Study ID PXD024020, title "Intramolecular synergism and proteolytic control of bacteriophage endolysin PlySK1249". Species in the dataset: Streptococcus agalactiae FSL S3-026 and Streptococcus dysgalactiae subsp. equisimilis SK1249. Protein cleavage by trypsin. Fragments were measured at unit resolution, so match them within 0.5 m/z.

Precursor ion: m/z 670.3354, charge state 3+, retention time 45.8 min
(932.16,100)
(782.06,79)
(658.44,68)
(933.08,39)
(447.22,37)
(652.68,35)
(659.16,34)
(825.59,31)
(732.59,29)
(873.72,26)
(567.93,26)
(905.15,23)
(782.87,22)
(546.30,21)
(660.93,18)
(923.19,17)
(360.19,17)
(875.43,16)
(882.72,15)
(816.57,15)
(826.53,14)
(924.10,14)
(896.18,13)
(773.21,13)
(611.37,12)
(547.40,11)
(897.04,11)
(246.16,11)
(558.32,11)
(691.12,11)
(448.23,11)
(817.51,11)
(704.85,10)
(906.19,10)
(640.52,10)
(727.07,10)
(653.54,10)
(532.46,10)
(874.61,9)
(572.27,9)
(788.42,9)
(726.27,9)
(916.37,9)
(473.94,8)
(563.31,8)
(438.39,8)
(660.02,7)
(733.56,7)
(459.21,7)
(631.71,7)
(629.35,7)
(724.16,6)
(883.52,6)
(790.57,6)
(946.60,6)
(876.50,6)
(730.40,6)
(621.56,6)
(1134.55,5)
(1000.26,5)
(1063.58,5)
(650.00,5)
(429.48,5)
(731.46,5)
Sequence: VTSAAQATGEFASNQVSNVK
Probability: 0.99
Modifications: none | Chemical formula: C84H137N25O32 | Calculated monoisotopic mass: 2007.9861 Da | Error: -0.9 ppm | Bond coverage: 14 of 19 | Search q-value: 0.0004 | From protein: Stress response regulator gls24 homolog (BM110_ORF1204, I7ISQ2)
Matched peaks: 246.16 (y2), 360.19 (y3), 438.39 (y8^2), 447.22 (y4), 448.23 (y4 M+1), 473.94 (y9^2), 532.46 (b11^2), 546.30 (y5), 558.32 (b6), 567.93 (b12^2), 611.37 (b13^2 or b7-H2O), 629.35 (b7), 640.52 (y12^2), 659.16 (b14-H2O^2), 691.12 (y13^2), 726.27 (y14^2), 730.40 (b8), 732.59 (b15^2), 782.06 (b16^2), 788.42 (y7), 790.57 (y15^2), 816.57 (b17-H2O^2), 825.59 (b17^2), 875.43 (y8), 876.50 (y8 M+1), 882.72 (b18^2), 905.15 (y18^2), 916.37 (b10), 923.19 (b19-H2O^2), 932.16 (b19^2), 1063.58 (b11), 1134.55 (b12)